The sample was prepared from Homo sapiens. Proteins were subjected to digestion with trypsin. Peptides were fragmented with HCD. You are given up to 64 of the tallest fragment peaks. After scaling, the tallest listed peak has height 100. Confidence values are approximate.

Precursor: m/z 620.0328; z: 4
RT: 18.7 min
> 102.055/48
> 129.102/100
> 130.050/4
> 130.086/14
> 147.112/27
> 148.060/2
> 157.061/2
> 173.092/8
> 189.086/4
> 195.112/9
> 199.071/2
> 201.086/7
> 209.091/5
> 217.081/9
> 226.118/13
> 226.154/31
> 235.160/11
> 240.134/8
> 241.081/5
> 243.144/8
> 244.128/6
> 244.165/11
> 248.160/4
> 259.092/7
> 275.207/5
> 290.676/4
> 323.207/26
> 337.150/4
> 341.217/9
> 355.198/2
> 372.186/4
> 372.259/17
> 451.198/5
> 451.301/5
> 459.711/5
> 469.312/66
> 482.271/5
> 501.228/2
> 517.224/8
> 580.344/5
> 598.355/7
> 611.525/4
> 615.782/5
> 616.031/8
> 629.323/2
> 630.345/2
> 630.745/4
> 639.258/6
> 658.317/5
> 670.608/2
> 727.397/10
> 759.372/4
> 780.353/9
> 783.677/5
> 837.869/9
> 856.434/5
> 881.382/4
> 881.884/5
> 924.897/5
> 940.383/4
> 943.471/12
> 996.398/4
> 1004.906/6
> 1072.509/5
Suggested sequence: KNKEESSDDEDKESEEEPPKK
Confidence: 99%
PTMs: none | Molecular formula: C100H161N27O46 | Calculated monoisotopic mass: 2476.1089 Da | Error: -2.7 ppm | Bond coverage: 18 of 20 | Taxon: Homo sapiens | Neutral mass: 2476.102 Da
Peak labels:
102.055	Imm-E
129.102	y_1-H2O
130.086	y_1-NH3
147.112	y_1
189.086	int. ES-CO
195.112	int. PP
199.071	int. ES-H2O
217.081	int. ES
226.118	b_2-NH3
226.154	int. PK
235.160	y_4 2+
241.081	int. EE-H2O
243.144	b_2
244.128	int. DK
259.092	int. EE
275.207	y_2
290.676	y_5-H2O 2+
323.207	int. PPK
355.198	y_6-H2O 2+
372.186	int. NKE
372.259	y_3
451.198	b_8-NH3 2+
451.301	y_4-H2O
459.711	b_8 2+
469.312	y_4
482.271	b_4-H2O
501.228	int. NKEE
517.224	b_9 2+
580.344	y_5-H2O
598.355	y_5
615.782	parent-NH3 4+
616.031	parent-NH3 4+ M+1
629.323	b_5
630.745	b_11-NH3 2+
639.258	b_11 2+
658.317	y_11 2+
727.397	y_6
780.353	y_13 2+
783.677	y_20 3+
837.869	y_14 2+
856.434	y_7
881.382	y_15 2+
881.884	y_15 2+ M+1
924.897	y_16 2+
940.383	b_16 2+
943.471	y_8
996.398	b_17-NH3 2+
1004.906	b_17 2+
1072.509	y_9